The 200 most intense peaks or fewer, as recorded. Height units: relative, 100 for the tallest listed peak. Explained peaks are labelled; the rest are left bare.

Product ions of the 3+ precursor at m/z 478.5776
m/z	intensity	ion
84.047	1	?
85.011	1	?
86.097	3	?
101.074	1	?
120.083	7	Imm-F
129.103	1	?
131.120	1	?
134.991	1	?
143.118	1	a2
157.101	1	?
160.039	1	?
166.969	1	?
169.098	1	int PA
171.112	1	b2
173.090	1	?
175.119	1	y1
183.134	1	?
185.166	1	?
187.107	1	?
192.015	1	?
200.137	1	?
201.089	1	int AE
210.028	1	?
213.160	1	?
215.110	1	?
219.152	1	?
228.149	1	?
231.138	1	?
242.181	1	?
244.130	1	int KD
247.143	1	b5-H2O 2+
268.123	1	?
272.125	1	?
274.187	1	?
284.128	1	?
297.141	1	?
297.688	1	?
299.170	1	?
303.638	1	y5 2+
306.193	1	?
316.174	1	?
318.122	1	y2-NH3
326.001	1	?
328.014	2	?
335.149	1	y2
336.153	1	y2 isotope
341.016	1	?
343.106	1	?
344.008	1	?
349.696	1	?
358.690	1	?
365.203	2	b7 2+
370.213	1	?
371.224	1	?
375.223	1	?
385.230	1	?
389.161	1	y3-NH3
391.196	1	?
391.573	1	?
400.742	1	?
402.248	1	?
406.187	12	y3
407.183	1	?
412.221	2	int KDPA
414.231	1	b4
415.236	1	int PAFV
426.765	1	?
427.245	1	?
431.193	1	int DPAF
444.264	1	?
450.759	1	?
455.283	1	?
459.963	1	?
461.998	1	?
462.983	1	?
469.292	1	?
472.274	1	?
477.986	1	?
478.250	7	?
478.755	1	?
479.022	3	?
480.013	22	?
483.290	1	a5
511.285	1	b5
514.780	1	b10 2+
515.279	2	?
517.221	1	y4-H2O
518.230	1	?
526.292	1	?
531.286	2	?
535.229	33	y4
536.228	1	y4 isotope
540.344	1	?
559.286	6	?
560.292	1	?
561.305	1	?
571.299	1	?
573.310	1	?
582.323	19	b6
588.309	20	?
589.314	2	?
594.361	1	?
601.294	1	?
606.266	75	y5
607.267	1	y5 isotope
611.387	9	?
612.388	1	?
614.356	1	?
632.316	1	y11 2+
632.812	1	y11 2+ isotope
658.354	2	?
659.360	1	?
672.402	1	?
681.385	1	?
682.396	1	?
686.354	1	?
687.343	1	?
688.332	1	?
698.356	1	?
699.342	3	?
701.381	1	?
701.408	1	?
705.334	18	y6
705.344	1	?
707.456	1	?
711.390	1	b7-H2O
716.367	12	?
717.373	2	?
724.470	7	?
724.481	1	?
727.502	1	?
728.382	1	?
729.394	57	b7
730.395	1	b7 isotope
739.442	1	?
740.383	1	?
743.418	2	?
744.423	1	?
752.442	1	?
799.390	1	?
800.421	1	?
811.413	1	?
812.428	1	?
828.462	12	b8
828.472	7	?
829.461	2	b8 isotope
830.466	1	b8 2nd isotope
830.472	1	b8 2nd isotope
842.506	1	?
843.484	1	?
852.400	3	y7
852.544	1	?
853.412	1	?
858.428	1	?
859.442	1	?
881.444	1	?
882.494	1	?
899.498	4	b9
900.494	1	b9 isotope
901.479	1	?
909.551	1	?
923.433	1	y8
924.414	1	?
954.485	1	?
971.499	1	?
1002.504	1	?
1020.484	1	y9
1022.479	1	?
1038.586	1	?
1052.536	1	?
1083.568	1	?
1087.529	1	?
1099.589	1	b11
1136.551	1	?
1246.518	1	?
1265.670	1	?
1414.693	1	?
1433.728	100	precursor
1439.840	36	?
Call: AVKDPAFVAEAC[Carbamidomethyl]R
ID confidence: 0.99
Modifications: carbamidomethylation on C12 | Formula: C62H100N18O19S | Monoisotopic mass: 1432.7133 Da | Precursor mass error: -1.6 ppm | Backbone bonds with an ion: 10 of 12 | Protein match: 1-(5-phosphoribosyl)-5-[(5-phosphoribosylamino)methylideneamino] imidazole-4-carboxamide isomerase (hisA, Q3KJI6) | Measured neutral mass: 1432.711 Da
Further peaks fit a co-eluting peptide: DVGLHAAFK, 2+, precursor 479.26. Ions: b3 272.125, y5 573.310, y7 743.418, b8 811.413

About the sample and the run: Species sampled: Pseudomonas fluorescens. Sample conditions: material: cells; medium: BHI broth; time: 24 h growth; extract: whole-cell lysate, tryptic digest. Peptides were produced with trypsin as the protease. Tandem mass spectra were obtained on TripleTOF 6600.